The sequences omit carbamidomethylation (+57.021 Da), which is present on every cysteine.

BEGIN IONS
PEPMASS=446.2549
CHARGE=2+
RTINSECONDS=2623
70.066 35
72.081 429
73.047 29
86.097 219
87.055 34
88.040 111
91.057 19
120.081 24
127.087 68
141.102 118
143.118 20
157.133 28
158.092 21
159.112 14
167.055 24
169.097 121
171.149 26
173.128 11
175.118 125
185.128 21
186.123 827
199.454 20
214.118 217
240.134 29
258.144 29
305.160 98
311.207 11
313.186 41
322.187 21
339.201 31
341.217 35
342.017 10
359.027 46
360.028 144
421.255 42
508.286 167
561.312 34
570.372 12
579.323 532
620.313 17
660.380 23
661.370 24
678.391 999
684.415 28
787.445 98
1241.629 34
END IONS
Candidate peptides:
1. NVVASVFR (prob. 0.99)
PTMs: none | Precursor mass error: -2.4 ppm | Explained intensity: 73% | Cleavages seen: 6 of 7 | Order not fixed by the main ion series: N1-V2
Peak annotations: 678.39 -> y(6)+, 186.12 -> a(2)+, 579.32 -> y(5)+, 72.08 -> immonium V, 214.12 -> b(2)+, 508.29 -> y(4)+, 175.12 -> y(1)+, 305.16 -> y(2)-NH3+, 421.26 -> y(3)+, 313.19 -> b(3)+, 87.06 -> a(1)+, 561.31 -> y(5)-H2O+, 240.13 -> int(VAS-H2O), 258.14 -> int(VAS), 661.37 -> y(6)-NH3+, 120.08 -> immonium F, 660.38 -> y(6)-H2O+, 322.19 -> y(2)+, 158.09 -> y(1)-NH3+

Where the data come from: The analysed material came from Schistosoma mansoni. Experimental condition: material: esophageal fragment of adult worm; time: adult, 45 days after mouse infection. The digestion used trypsin. MS used: Q Exactive HF.